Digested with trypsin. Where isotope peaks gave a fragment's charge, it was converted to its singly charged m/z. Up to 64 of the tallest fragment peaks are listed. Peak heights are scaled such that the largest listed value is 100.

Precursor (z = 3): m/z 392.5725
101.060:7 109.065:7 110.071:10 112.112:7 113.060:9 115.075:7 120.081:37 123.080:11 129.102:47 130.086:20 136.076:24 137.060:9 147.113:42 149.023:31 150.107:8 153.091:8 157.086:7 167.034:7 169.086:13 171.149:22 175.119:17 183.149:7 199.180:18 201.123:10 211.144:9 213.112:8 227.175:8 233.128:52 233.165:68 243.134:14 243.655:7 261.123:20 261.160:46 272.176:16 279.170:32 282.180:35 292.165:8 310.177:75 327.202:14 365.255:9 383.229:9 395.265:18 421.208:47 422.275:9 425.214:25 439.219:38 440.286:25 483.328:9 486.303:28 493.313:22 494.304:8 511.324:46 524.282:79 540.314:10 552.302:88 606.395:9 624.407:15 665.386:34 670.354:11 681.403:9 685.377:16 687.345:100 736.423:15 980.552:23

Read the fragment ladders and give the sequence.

Given a precursor m/z of 392.5725 and a charge of 3+, the neutral mass equals 1174.696 Da.

The y-ion series, read from the C-terminus, with a start of 19.018 (water plus a proton):
y1 147.113: +128.095 = K
y2 310.177: +163.064 = Y
y3 439.219: +129.042 = E
y4 552.302: +113.083 = L/I
y5 665.386: +113.084 = L/I
y6 736.423: +71.037 = A
From the last y ion to the intact peptide (MH+): 439.28 = residues not identified by this step

b series, N-terminal end first, starting from the mass of a proton (1.007):
b? 327.202: +326.195 = residues not identified by this step
b? 440.286: +113.084 = L/I
b? 511.324: +71.038 = A
b? 624.407: +113.083 = L/I

These singly charged ions give only part of the sequence: [326.195 Da]LALLEYK. Any L could be I.

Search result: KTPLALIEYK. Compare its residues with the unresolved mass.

The gap of 326.195 is KTP, calculated 326.195.
Its calculated mass is 1174.696 Da, and the precursor gives 1174.696.

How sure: secure, 98%
Fragment assignments: y1-H2O (129.102) | y1-NH3 (130.086) | imm. Y (136.076) | y1 (147.113) | internal-PLA (282.180) | y2-H2O (292.165) | y2 (310.177) | b3 (327.202) | internal-TPLA (383.229) | internal-PLAL (395.265) | y3-H2O (421.208) | b4-H2O (422.275) | y3 (439.219) | b4 (440.286) | a5 (483.328) | b5-H2O (493.313) | b5 (511.324) | y4 (552.302) | b6-H2O (606.395) | b6 (624.407) | y5 (665.386) | y6 (736.423)